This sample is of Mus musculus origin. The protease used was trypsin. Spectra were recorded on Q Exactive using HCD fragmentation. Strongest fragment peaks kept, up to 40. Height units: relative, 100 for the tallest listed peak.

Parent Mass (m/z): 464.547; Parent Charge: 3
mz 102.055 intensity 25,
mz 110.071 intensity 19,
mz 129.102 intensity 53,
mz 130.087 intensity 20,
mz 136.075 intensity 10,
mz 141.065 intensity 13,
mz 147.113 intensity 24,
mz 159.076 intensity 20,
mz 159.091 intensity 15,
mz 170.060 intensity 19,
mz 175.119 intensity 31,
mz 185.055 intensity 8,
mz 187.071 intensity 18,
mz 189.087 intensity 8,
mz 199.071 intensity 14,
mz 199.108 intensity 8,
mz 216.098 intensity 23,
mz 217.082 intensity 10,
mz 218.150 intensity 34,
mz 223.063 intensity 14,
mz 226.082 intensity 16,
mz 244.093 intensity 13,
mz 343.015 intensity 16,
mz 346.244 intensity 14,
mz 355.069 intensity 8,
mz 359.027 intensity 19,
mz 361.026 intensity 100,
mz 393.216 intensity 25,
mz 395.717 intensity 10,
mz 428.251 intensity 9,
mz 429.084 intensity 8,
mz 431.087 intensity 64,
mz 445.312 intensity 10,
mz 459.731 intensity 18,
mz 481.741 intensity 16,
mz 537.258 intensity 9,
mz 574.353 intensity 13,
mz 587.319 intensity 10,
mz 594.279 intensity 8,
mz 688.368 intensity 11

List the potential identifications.
NEGEGDSEEVKAK, probability 0.99

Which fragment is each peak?
102.055 is imm(E), 129.102 is y1-H2O, 130.087 is y1-NH3, 147.113 is y1, 216.098 is a2, 218.150 is y2, 226.082 is b2-H2O, 244.093 is b2, 346.244 is y3, 395.717 is y7^2+, 428.251 is internal EVKA, 445.312 is y4, 481.741 is y9^2+, 537.258 is y10-H2O^2+, 574.353 is y5